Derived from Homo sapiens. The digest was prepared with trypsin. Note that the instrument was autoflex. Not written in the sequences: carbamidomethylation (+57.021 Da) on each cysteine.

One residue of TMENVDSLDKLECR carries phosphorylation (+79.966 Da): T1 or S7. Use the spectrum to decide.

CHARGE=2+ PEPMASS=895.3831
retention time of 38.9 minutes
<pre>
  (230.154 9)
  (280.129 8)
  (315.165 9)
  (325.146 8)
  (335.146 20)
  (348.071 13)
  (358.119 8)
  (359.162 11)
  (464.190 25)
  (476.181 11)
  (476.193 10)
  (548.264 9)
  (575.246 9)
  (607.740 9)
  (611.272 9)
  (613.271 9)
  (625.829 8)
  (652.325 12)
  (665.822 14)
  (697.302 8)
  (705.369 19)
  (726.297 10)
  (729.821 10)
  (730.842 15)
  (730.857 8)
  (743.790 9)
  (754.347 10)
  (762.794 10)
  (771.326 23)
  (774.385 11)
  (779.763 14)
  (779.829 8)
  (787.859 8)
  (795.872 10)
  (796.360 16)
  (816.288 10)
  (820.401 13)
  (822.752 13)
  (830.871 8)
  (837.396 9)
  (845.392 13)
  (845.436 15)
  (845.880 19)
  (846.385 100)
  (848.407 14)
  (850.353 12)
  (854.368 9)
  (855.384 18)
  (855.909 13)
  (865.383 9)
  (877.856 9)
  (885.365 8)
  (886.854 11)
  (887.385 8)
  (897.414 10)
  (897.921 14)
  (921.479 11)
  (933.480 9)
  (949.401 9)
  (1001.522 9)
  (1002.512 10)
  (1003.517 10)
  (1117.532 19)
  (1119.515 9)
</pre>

Ion evidence (b4 at 476.181 and b5 at 575.246) fits S7, not T1. The site is S7: TMENVDS[Phospho]LDKLECR.

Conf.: 99%
Fragment ions:
y2	335.146
y3	464.190
y5	705.369
y6	820.401
y7	933.480
b4	476.181
b5	575.246
y8-H3PO4	1002.512
y9-H3PO4	1117.532
y11-H3PO4++	665.822
y13-H3PO4++	795.872
parent-H3PO4++	846.385
parent-NH3++	886.854
y8-H3PO4 isotope	1003.517